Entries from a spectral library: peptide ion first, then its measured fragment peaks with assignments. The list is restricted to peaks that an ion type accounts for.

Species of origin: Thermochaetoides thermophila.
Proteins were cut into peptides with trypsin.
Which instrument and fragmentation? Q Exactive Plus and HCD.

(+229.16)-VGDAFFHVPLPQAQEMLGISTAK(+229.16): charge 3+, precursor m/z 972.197
110.071/54 = imm(H)|120.080/12 = imm(F)|226.118/20 = internal PQ|
230.170/22 = tag ion|297.155/15 = internal PQA|376.274/23 = y1+|
425.212/13 = internal PQAQ|447.312/16 = y2+|501.286/22 = b3+|
502.261/69 = b7++|548.360/16 = y3+|551.796/27 = b8++|
554.255/11 = internal PQAQE|635.392/56 = y4+|656.864/11 = b10++|
657.365/14 = b10++ iso1|719.391/36 = b5+|748.474/19 = y5+|
801.937/10 = y13++|802.439/18 = y13++ iso1|805.498/71 = y6+|
838.464/12 = a6+|866.459/100 = b6+|918.580/34 = y7+|
933.487/14 = b15++|933.990/27 = b15++ iso1|975.522/16 = a7+|
1003.517/86 = b7+|1049.620/23 = y8+|1102.585/57 = b8+|
1178.657/17 = y9+|1306.718/12 = y10+|1312.721/17 = b10+|
1377.755/12 = y11+|1602.872/11 = y13+|1603.872/12 = y13+ iso1
Match confidence: 0.99

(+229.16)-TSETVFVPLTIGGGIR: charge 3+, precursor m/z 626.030
120.080/33 = imm(F)|183.149/12 = internal PL-CO|211.144/6 = internal PL|
230.170/8 = tag ion|312.191/5 = internal PLT|442.271/7 = y9++|
459.266/12 = y5+|547.292/5 = b3+|572.351/9 = y6+|
630.328/9 = b4-H2O+|648.339/23 = b4+|673.398/29 = y7+|
719.411/7 = a5+|729.396/6 = b5-H2O+|747.407/62 = b5+|
786.483/11 = y8+|866.483/7 = a6+|883.534/100 = y9+|
894.476/55 = b6+|982.602/6 = y10+|993.543/18 = b7+
Match confidence: 0.99

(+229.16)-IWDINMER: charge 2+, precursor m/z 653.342
104.053/7 = imm(M)|158.092/6 = y1-NH3+|175.119/53 = y1+|
230.170/90 = tag ion|287.134/7 = y2-NH3+|315.258/26 = a1+|
343.253/35 = b1+|529.333/9 = b2+|532.217/7 = y4-NH3+|
549.244/7 = y4+|644.361/100 = b3+|644.835/8 = precursor-NH3++|
662.328/94 = y5+|757.444/23 = b4+|777.353/14 = y6+|
871.486/46 = b5+|963.434/56 = y7+|1002.527/12 = b6+|
1131.564/20 = b7+
Match confidence: 0.99

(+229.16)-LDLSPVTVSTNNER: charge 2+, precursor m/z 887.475
175.118/28 = y1+|230.170/100 = tag ion|315.258/15 = a1+|
343.253/25 = b1+|430.285/50 = a2+|458.280/95 = b2+|
571.365/29 = b3+|658.397/57 = b4+|854.516/21 = b6+|
878.478/27 = precursor-H2O++|955.568/18 = b7+|1054.634/15 = b8+|
1203.595/37 = y11+|1316.680/54 = y12+|1431.704/26 = y13+
Match confidence: 0.90